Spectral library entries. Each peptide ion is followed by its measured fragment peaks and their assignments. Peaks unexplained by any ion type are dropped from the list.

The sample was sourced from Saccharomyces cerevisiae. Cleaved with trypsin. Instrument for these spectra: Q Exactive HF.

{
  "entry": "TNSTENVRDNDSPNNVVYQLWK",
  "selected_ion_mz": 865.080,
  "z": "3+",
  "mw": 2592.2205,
  "msms": [[184.108,8,"internal PN-CO"],[185.092,7,"internal SP"],[188.102,14,"a2"],[198.086,10,"b2-H2O"],[199.071,24,"b2-NH3"],[202.082,8,"internal NS"],[212.102,38,"internal PN"],[216.097,95,"b2"],[242.149,9,"internal QL"],[263.138,8,"internal VY"],[272.173,9,"internal LW-CO"],[285.118,15,"b3-H2O"],[286.102,9,"b3-NH3"],[292.128,38,"internal YQ"],[300.169,10,"internal LW"],[303.128,19,"b3"],[326.143,35,"internal PNN"],[333.190,79,"y2"],[386.164,10,"b4-H2O"],[391.196,31,"internal VYQ"],[405.212,22,"internal YQL"],[425.210,20,"internal PNNV"],[446.275,39,"y3"],[501.204,10,"internal RDND"],[504.279,18,"internal VYQL"],[557.307,19,"y4-NH3"],[574.334,25,"y4"],[630.836,11,"y10²⁺"],[728.318,11,"b7-H2O"],[737.395,76,"y5"],[836.464,100,"y6"],[885.403,7,"b8-NH3"],[902.426,8,"b8"],[935.532,27,"y7"],[1049.576,30,"y8"],[1146.059,9,"y19²⁺"],[1146.560,17,"y19²⁺+i"],[1163.615,20,"y9"],[1181.049,10,"y20-NH3²⁺"],[1189.572,17,"y20²⁺"],[1229.500,22,"b11-NH3"],[1246.523,60,"b11"],[1260.673,23,"y10"],[1305.557,10,"a12"],[1315.546,16,"b12-H2O"],[1316.535,23,"b12-NH3"],[1333.556,47,"b12"],[1347.700,11,"y11"]]
}
ID confidence: near certain, 99%

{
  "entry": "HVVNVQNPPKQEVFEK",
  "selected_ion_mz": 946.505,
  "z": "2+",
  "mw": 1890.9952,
  "msms": [[130.086,8,"y1-NH3"],[147.112,14,"y1"],[209.139,100,"a2"],[214.118,9,"internal VN"],[226.155,4,"internal PK"],[228.133,4,"internal VQ"],[237.134,96,"b2"],[243.109,4,"internal QN"],[258.144,8,"y2-H2O"],[276.155,9,"y2"],[277.118,4,"internal FE"],[313.185,10,"internal VVN"],[318.191,42,"b3-H2O"],[323.206,15,"internal PPK"],[336.201,22,"b3"],[342.176,5,"internal NVQ"],[422.248,3,"a4"],[423.222,20,"y3"],[450.245,26,"b4"],[504.243,7,"internal QEVF"],[521.317,14,"a5"],[522.291,9,"y4"],[532.287,5,"b5-NH3"],[549.313,32,"b5"],[580.308,13,"internal PPKQE"],[582.323,4,"internal PKQEV"],[677.370,22,"b6"],[679.375,29,"internal PPKQEV"],[685.860,4,"b12²⁺"],[761.379,4,"y6-H2O"],[762.370,4,"y6-NH3"],[763.422,7,"a7"],[773.403,4,"b7-H2O"],[774.389,9,"b7-NH3"],[779.396,6,"y6"],[791.415,32,"b7"],[828.439,5,"y14²⁺"],[888.464,6,"b8"],[907.481,5,"y7"],[937.992,6,"prec-NH3²⁺"],[1004.538,12,"y8"],[1083.581,9,"y9-H2O"],[1084.571,5,"y9-NH3"],[1101.591,88,"y9"],[1215.632,14,"y10"],[1325.677,5,"y11-H2O"],[1326.658,15,"y11-NH3"],[1343.689,5,"y11"],[1442.760,5,"y12"],[1469.774,4,"b13"],[1556.799,12,"y13"],[1638.849,4,"y14-NH3"],[1655.874,19,"y14"]]
}
ID confidence: near certain, 99%

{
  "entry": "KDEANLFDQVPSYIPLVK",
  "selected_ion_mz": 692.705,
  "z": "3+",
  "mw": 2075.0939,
  "msms": [[147.113,22,"y1"],[157.097,6,"internal PS-CO"],[183.150,11,"internal IP-CO"],[185.092,26,"internal PS"],[211.144,34,"internal IP"],[235.106,8,"internal FD-CO"],[244.092,7,"internal DQ"],[246.180,25,"y2"],[249.160,11,"internal YI-CO"],[263.101,11,"internal FD"],[277.155,7,"internal YI"],[284.159,6,"internal VPS"],[310.209,15,"internal PLV"],[330.143,13,"internal PSY-H2O"],[348.155,29,"internal PSY"],[456.318,100,"y4"],[458.778,24,"y8²⁺"],[461.238,29,"internal PSYI"],[541.226,8,"b5-NH3"],[569.397,8,"y5"],[654.306,11,"b6-NH3"],[671.332,40,"b6"],[732.463,11,"y6"],[818.399,21,"b7"],[819.495,21,"y7"],[916.552,59,"y8"],[933.427,21,"b8"],[1061.474,16,"b9"]]
}
ID confidence: near certain, 99%

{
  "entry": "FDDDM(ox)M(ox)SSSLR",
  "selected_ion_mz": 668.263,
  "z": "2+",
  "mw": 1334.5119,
  "msms": [[112.087,1,"Imm-R-NH3"],[120.081,100,"Imm-F"],[158.093,2,"y1-NH3"],[175.118,16,"y1"],[203.066,2,"internal DD-CO"],[231.061,3,"internal DD"],[235.107,17,"a2"],[263.070,2,"internal DM(ox)"],[263.102,14,"b2"],[271.176,1,"y2-NH3"],[288.202,5,"y2"],[346.086,3,"internal DDD"],[360.120,2,"b3-H2O"],[375.234,10,"y3"],[378.093,2,"internal DDM(ox)"],[390.189,2,"y7-CH4SO²⁺"],[422.190,3,"y7²⁺"],[447.704,2,"y8-CH4SO²⁺"],[462.267,14,"y4"],[475.144,2,"b4-H2O"],[479.699,1,"y8²⁺"],[531.290,4,"y5-H2O"],[549.299,25,"y5"],[632.335,15,"y6-CH4SO"],[678.318,1,"y6-H2O"],[696.333,12,"y6"],[779.369,9,"y7-CH4SO"],[843.369,3,"y7"],[894.400,7,"y8-CH4SO"],[958.393,2,"y8"],[1009.424,10,"y9-CH4SO"],[1073.422,3,"y9"],[1124.451,7,"y10-CH4SO"]]
}
ID confidence: near certain, 99%